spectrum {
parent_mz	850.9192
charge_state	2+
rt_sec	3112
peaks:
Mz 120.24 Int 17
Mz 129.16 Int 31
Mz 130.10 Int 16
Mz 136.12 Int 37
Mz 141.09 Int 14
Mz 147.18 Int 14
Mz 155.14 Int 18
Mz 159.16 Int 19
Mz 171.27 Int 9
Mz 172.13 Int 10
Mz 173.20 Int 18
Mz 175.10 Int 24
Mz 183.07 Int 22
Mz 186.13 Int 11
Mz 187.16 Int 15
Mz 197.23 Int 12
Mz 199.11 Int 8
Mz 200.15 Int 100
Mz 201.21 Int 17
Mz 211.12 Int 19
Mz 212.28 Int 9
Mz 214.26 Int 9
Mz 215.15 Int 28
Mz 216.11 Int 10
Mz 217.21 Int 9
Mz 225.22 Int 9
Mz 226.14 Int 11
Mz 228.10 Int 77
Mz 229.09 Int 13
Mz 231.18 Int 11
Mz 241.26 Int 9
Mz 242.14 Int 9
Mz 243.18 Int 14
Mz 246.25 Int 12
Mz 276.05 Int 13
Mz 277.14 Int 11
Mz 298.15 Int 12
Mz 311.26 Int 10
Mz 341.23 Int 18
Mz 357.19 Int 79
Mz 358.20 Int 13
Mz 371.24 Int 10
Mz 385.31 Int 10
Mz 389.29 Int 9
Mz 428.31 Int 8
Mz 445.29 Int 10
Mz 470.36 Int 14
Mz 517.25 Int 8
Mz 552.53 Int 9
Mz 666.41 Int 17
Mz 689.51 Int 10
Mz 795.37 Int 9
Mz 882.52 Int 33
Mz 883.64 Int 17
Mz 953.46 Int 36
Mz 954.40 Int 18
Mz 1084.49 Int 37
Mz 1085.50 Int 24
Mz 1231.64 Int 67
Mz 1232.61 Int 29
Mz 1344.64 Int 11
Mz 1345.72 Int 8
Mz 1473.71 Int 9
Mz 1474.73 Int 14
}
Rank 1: NIEIFMASENYLSR(me) [80%]; else anything else [20%]
Observed mass: 1699.824 Da
Peak assignments:
- 276.05: y2
- 389.29: y3
- 666.41: y5
- 795.37: y6
- 882.52: y7
- 953.46: y8
- 1084.49: y9
- 1231.64: y10
- 1344.64: y11
- 1473.71: y12
- 228.10: b2
- 357.19: b3
- 470.36: b4
- 172.13: y1-NH3
- 371.24: y3-H2O
- 211.12: b2-NH3
- 200.15: a2
- 120.24: imm(F)
- 136.12: imm(Y)
- 358.20: b3 13C
- 883.64: y7 13C
- 954.40: y8 13C
- 1085.50: y9 13C
- 1232.61: y10 13C
- 1345.72: y11 13C

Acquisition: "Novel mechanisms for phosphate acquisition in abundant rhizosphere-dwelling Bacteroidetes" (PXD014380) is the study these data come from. In terms of species, the sample is from Flavobacterium sp. 316. Recorded for this sample: strain: DSM2064 (UW101); treatment: phosphate deplete; dose: 50 µM KH2PO4; medium: Minimal A medium with glucose. Enzyme used for proteolysis: trypsin. The spectra were recorded on Orbitrap Fusion ETD. Fragment tolerance: 0.5 m/z.